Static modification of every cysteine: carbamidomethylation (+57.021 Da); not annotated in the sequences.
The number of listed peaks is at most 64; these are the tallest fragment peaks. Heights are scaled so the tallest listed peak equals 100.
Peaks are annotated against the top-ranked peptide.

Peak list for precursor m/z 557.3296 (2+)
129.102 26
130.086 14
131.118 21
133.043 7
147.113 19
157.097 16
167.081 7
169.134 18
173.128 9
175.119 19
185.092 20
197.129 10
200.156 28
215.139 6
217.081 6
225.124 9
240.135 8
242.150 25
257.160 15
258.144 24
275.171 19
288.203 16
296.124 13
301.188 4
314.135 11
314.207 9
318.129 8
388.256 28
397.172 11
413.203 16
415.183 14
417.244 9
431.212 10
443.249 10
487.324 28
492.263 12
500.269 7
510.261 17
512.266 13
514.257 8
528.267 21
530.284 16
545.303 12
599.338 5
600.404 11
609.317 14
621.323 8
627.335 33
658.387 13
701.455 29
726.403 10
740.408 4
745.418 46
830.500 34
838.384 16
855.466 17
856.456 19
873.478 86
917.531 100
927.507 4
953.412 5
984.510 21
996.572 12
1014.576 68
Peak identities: 129.10 y(1)-H2O+, 130.09 y(1)-NH3+, 147.11 y(1)+, 157.10 internal PS-CO, 167.08 internal PS-H2O, 169.13 a(2)+, 185.09 internal PS, 197.13 b(2)+, 215.14 internal TI, 217.08 internal SE, 257.16 y(2)-H2O+, 258.14 y(2)-NH3+, 275.17 y(2)+, 296.12 internal PSE-H2O, 314.14 internal PSE, 314.21 internal TIV, 318.13 internal SET, 388.26 y(3)+, 413.20 b(4)+, 415.18 internal PSET, 431.21 internal SETI, 443.25 internal ETIV, 487.32 y(4)+, 514.26 b(5)+, 528.27 internal PSETI, 599.34 a(6)+, 600.40 y(5)+, 609.32 b(6)-H2O+, 627.34 b(6)+, 701.46 y(6)+, 726.40 b(7)+, 830.50 y(7)+, 917.53 y(8)+, 996.57 y(9)-H2O+, 1014.58 y(9)+
Interpretation: VPSETIVIQK
Confidence: near certain, 99%
Elemental formula: C50H88N12O16 | Theoretical neutral mass: 1112.6441 Da | Precursor error: +0.5 ppm | Explained intensity: 59% | Backbone bonds with an ion: 9 of 9 | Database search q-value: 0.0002 | Species: Apis mellifera | Neutral mass: 1112.645 Da
Looks chimeric with: LQQSLQELR, charge 2, m/z 557.81; its peaks: 175.12 y(1)+, 242.15 b(2)+, 288.20 y(2)+, 417.24 y(3)+, 545.30 y(4)+, 658.39 y(5)+, 745.42 y(6)+, 873.48 y(7)+

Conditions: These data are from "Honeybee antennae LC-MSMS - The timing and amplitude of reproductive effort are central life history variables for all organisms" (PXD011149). This sample is of Apis mellifera origin. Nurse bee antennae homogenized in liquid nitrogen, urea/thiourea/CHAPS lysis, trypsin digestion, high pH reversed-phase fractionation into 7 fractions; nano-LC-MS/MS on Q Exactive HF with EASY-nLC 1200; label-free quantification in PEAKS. Digest: trypsin.